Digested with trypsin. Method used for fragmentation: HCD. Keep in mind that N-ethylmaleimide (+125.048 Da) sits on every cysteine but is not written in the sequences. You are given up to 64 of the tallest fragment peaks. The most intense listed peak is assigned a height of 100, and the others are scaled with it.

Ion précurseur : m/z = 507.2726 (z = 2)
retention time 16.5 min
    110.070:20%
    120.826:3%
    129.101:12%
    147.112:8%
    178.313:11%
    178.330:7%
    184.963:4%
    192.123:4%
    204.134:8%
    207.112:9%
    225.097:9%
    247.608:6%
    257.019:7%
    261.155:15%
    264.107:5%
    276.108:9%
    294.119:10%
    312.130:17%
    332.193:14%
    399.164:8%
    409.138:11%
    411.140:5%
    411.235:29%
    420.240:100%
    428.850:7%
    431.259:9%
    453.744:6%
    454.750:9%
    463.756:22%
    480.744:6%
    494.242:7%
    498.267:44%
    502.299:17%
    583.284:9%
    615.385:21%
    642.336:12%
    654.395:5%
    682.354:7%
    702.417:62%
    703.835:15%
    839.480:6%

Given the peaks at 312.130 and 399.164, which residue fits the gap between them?
For a gap of 87.034, the match is serine (S), with residue mass 87.032.

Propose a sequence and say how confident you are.
SSHSLAVAGGK
Chance of being right: 0.99

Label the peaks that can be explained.
- 110.07: imm. H
- 129.10: y(1)-18
- 147.11: y(1)
- 204.13: y(2)
- 225.10: int SH
- 261.16: y(3)
- 294.12: b(3)-18
- 312.13: b(3)
- 332.19: y(4)
- 399.16: b(4)
- 411.24: y(9)-18^2+
- 420.24: y(9)^2+
- 431.26: y(5)
- 454.75: y(10)-18^2+
- 463.76: y(10)^2+
- 494.24: b(5)-18
- 498.27: p-18^2+
- 502.30: y(6)
- 583.28: b(6)
- 615.39: y(7)
- 682.35: b(7)
- 702.42: y(8)
- 839.48: y(9)

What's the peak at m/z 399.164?
For m/z 399.164, the assignment is b(4): the first 4 residues (SSHS), charge 1+.

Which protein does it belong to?
BY PROTMAP: gi|342321151|gb|EGU13086.1| Kelch repeat protein [Rhodotorula glutinis ATCC 204091] (FGENESH: predicted gene_12.264, A0A0K3CMN8, Rhodotorula toruloides), residues 20 to 30 (other genes whose proteins hold it: 1).